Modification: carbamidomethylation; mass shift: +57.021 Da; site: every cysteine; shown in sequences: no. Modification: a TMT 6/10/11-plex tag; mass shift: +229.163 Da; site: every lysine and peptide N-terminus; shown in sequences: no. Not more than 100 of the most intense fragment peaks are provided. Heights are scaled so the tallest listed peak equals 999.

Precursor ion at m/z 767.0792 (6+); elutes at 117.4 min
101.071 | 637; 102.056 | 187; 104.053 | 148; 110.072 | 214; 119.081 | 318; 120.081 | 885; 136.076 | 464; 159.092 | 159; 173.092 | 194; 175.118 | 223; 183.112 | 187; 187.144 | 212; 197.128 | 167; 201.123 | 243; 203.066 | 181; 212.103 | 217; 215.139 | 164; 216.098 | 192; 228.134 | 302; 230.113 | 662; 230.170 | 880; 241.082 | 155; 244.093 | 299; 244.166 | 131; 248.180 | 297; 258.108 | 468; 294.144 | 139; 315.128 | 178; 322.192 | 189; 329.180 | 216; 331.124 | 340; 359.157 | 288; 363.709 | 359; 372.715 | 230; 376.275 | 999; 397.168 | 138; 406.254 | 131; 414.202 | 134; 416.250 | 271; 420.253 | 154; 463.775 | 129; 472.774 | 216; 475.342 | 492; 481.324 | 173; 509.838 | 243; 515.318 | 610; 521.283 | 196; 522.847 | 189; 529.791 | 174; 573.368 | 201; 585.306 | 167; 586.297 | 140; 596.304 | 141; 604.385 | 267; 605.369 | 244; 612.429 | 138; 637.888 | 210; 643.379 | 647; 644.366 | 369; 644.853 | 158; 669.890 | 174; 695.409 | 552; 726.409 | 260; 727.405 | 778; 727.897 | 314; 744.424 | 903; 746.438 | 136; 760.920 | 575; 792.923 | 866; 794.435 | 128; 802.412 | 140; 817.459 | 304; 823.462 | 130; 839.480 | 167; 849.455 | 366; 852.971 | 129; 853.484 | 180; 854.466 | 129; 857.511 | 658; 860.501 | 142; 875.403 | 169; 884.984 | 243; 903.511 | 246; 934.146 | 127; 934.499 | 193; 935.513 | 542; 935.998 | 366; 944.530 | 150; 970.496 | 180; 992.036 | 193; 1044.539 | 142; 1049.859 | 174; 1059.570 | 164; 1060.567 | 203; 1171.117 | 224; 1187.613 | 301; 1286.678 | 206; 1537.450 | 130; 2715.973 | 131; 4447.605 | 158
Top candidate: WVQTLSDQVQEGVLNTQVTQELTALMDETM(ox)KEVK isolated at M+2 (prob. 0.90)
Formula: C191[13C]12H335N46[15N]3O66S2
Explained intensity: 51%
Backbone bonds with an ion: 22 of 33
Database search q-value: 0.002
Measured neutral mass: 4596.432 Da (M+2 peak)
Annotation: 376.275 -> y1; 475.342 -> y2; 604.385 -> y3; 481.324 -> y4 2+; 605.369 -> y6 2+; 669.890 -> y7 2+; 727.405 -> y8 2+; 792.923 -> y9 2+; 849.455 -> y10 2+; 884.984 -> y11 2+; 935.513 -> y12 2+; 992.036 -> y13 2+; 1171.117 -> y16 2+; 416.250 -> b1; 515.318 -> b2; 643.379 -> b3; 744.424 -> b4; 857.511 -> b5; 944.530 -> b6; 1059.570 -> b7; 1187.613 -> b8; 1286.678 -> b9; 573.368 -> y6-CH4SO 2+; 637.888 -> y7-CH4SO 2+; 760.920 -> y9-CH4SO 2+; 817.459 -> y10-CH4SO 2+; 903.511 -> y12-CH4SO 2+; 726.409 -> b4-H2O; 315.128 -> int. QEG; 329.180 -> int. VQT; 331.124 -> int. SDQ; 359.157 -> int. TQE; 101.071 -> Q immonium; 102.056 -> E immonium; 104.053 -> M immonium; 159.092 -> W immonium; 230.170 -> whole tag; 1060.567 -> b7 isotope

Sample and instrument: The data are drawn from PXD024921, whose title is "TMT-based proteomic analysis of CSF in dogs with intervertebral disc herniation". This one is from Canis lupus familiaris. The sample: material: cerebrospinal fluid; multiplexed groups: intervertebral disc herniation and healthy control, with pooled internal standard. enzyme=trypsin. Instrument for these spectra: Q Exactive Plus.